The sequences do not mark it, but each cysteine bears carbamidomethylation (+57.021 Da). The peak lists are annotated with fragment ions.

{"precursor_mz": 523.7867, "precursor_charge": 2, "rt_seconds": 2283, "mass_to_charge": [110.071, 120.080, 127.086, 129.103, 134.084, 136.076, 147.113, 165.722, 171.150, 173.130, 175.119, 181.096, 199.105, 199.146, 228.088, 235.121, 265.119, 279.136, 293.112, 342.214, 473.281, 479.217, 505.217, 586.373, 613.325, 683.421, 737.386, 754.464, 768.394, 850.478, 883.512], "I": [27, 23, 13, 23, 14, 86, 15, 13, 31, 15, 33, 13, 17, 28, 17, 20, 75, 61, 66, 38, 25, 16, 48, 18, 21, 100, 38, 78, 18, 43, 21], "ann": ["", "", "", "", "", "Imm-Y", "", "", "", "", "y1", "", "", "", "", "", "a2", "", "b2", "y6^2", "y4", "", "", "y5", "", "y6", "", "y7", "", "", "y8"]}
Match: YEAPLLNAR
Estimated probability: 0.99
Close rivals: nothing close
Modifications: none; Explained intensity: 51%; Cleavages seen: 6 of 8; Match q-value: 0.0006; Measured neutral mass: 1045.559 Da

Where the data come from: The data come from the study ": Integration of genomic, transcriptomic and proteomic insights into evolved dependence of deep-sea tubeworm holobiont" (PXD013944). Experimental condition: organism: Paraescarpia echinospica with endosymbiont; material: trophosome; setting: deep-sea cold seep. Proteins were cut into peptides with trypsin. Data acquired on LTQ Orbitrap.